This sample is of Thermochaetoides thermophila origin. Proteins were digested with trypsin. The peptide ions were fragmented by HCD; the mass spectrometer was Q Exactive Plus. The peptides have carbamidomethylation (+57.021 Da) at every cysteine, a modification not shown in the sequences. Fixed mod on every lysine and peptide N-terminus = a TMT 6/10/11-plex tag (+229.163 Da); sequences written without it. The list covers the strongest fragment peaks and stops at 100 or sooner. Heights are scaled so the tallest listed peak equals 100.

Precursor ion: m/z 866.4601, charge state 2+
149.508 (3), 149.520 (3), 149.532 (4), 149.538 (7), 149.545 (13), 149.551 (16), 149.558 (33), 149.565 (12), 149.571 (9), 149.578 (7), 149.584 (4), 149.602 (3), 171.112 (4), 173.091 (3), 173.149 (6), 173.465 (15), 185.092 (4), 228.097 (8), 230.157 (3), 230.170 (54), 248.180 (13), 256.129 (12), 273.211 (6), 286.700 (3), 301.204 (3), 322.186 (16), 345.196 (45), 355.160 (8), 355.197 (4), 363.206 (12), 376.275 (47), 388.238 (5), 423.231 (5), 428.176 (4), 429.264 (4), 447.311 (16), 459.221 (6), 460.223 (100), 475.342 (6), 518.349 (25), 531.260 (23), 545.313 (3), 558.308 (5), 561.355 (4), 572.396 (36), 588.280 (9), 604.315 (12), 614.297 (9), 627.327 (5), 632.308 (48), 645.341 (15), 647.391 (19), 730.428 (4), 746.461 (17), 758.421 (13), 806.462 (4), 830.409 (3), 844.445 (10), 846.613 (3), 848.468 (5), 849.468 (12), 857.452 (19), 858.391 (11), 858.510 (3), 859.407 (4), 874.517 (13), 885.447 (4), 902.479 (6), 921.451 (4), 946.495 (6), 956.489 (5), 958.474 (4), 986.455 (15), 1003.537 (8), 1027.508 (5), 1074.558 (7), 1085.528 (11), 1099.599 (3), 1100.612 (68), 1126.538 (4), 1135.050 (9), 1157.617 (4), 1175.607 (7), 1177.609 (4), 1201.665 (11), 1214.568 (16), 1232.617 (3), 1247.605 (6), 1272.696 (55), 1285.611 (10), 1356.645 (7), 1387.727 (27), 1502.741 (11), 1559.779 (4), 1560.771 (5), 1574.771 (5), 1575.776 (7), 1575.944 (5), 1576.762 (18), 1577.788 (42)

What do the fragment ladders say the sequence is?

The precursor has m/z 866.4601 and charge 2+, which gives a neutral mass of 1730.906 Da.

y ladder as read from the C-terminus, with water plus a proton (19.018) as the base:
y1 376.275: +357.257 = K(+229.16)
y2 447.311: +71.036 = A
y3 518.349: +71.038 = A
y4 647.391: +129.042 = E
y5 746.461: +99.070 = V
y6 874.517: +128.056 = Q
y8 1100.612: +226.095 = a mass that would fit E + P
y9 1201.665: +101.053 = T
y10 1272.696: +71.031 = A
y11 1387.727: +115.031 = D
Step from the final y ion to the whole peptide (MH+): 344.19 = D with the terminal +229.16

b ladder (N-terminus first), start = proton (1.007):
b1 345.196: +344.189 = D with the terminal +229.16
b2 460.223: +115.027 = D
b3 531.260: +71.037 = A
b4 632.308: +101.048 = T
b? 986.455: +354.147 = a stretch that the mass alone does not identify
b? 1085.528: +99.073 = V
b? 1214.568: +129.040 = E
b? 1285.611: +71.043 = A
b? 1356.645: +71.034 = A
The gap from the last b ion to the whole peptide (MH+, less water) is 357.26, which corresponds to K(+229.16)

Together the steps give DDAT[226.095]QVEAAK, with each open stretch written as its mass.

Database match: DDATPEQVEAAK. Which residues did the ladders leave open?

226.095: PE, 226.095 by calculation
The peptide's calculated mass is 1730.909 Da.

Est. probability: 99%
Fragment ions:
173.091 → internal-AT
230.170 → cleaved tag
345.196 → b1
355.160 → internal-PEQ
376.275 → y1
447.311 → y2
460.223 → b2
518.349 → y3
531.260 → b3
604.315 → a4
614.297 → b4-H2O
632.308 → b4
647.391 → y4
746.461 → y5
857.452 → parent-H2O²⁺
874.517 → y6
986.455 → b7
1085.528 → b8
1100.612 → y8
1201.665 → y9
1214.568 → b9
1272.696 → y10
1285.611 → b10
1356.645 → b11
1387.727 → y11